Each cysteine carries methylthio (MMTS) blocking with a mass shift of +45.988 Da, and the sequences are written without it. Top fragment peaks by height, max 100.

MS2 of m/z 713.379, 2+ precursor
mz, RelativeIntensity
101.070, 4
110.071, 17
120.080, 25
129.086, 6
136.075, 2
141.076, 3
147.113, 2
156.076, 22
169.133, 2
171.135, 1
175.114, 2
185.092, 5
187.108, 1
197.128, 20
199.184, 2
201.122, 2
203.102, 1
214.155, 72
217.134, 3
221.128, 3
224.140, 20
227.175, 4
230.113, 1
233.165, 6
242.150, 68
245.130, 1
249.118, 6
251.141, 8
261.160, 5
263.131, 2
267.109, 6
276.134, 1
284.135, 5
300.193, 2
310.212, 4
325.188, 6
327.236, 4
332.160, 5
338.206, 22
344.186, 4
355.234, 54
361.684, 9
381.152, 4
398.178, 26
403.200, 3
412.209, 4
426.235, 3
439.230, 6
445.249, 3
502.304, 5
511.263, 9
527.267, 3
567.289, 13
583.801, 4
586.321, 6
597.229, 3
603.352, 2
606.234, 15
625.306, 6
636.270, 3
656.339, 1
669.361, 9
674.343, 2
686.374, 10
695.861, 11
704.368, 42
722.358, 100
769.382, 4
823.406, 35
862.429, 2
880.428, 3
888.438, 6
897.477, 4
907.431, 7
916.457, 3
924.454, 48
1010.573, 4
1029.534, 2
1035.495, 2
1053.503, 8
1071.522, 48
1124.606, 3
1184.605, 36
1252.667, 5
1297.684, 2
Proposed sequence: QLLFTTPNINQH
ID confidence: high
Elemental formula: C64H100N18O19
Backbone bonds with an ion: 11 of 11
Organism: Heligmosomoides polygyrus
Peptide ends: one end was not made by the enzyme
Explained peaks:
y1	156.076
y2	284.135
y3	398.178
y4	511.263
y5	625.306
y6	722.358
y6^2	361.684
y7	823.406
y7^2	412.209
y8	924.454
y9	1071.522
y10	1184.605
y11	1297.684
b2	242.150
b3	355.234
b4	502.304
b5	603.352
y2-NH3	267.109
y3-NH3	381.152
y7-H2O^2	403.200
y8-NH3	907.431
y9-H2O	1053.503
y10-H2O^2	583.801
b2-H2O	224.140
b3-NH3	338.206
b5-NH3	586.321
b8-H2O	897.477
b9-H2O	1010.573
b10-H2O	1124.606
b11-H2O	1252.667
a1	101.070
a2	214.155
a3	327.236
prec-H2O^2	704.368
TT-H2O internal	185.092
TT internal	203.102
LL internal	227.175
LF-CO internal	233.165
LF internal	261.160
PNI internal	325.188
TPNI internal	426.235
PNIN internal	439.230
PNINQ internal	567.289
immonium H	110.071
immonium F	120.080

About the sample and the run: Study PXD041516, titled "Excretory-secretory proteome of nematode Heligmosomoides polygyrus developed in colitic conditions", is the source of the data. The analysed material came from Heligmosomoides polygyrus bakeri. Experimental condition: material: excretory-secretory products; time: L4 stage (6 days post infection). Digestion enzyme: trypsin. MS used: LTQ Orbitrap Elite.